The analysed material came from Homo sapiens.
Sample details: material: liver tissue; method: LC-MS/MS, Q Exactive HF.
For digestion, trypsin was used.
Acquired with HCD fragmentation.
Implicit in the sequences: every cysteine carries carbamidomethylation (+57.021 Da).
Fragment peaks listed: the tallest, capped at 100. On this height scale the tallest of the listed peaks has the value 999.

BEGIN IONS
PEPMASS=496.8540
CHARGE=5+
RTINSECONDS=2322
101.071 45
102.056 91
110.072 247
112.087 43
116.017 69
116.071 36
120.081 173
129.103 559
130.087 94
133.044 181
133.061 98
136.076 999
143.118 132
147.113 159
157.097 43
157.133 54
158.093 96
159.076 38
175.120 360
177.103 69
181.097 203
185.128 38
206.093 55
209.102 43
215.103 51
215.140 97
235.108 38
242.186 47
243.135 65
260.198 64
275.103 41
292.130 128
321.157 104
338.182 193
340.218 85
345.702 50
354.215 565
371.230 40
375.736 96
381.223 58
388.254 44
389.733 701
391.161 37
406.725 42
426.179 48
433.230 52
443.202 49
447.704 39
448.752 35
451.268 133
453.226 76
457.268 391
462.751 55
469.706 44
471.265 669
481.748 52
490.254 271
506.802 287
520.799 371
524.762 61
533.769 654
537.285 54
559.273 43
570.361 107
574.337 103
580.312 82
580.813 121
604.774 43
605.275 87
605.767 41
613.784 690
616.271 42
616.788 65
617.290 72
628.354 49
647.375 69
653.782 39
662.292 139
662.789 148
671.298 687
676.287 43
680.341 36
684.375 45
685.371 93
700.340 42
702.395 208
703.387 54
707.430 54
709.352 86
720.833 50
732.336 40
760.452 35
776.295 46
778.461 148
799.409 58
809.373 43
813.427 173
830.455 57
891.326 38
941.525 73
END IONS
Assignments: y1+ (175.120); y2+ (338.182); y3+ (451.268); y4+ (580.312); y5+ (709.352); y6++ (433.230); y7++ (490.254); y8++ (533.769); y9++ (613.784); y10++ (671.298); y11++ (720.833); b2+ (242.186); b6+ (570.361); b7++ (354.215); b8+ (778.461); b8++ (389.733); b9+ (941.525); b9++ (471.265); b10++ (520.799); y1-NH3+ (158.093); y2-NH3+ (321.157); y8-H2O++ (524.762); y9-H2O++ (604.774); y9-NH3++ (605.275); y10-H2O++ (662.292); y10-NH3++ (662.789); b7-NH3++ (345.702); b8-H2O+ (760.452); b8-NH3++ (381.223); b9-NH3++ (462.751); GV-CO internal (129.103); GV internal (157.097); AH internal (209.102); VD internal (215.103); EI-CO internal (215.140); AY internal (235.108); EI internal (243.135); LGVT internal (371.230); AHAY internal (443.202); immonium E (102.056); immonium H (110.072); immonium R-NH3 (112.087); immonium C(cam) (133.044); immonium Y (136.076)
Peptide: KLGVTAHAYVVDCSNREEIYR
Match confidence: near certain, 99%
Mods: only the fixed ones; Theoretical neutral mass: 2479.2278 Da; Error: +2.3 ppm; Intensity explained: 68%; Bonds covered: 16 of 20; Observed mass: 2479.234 Da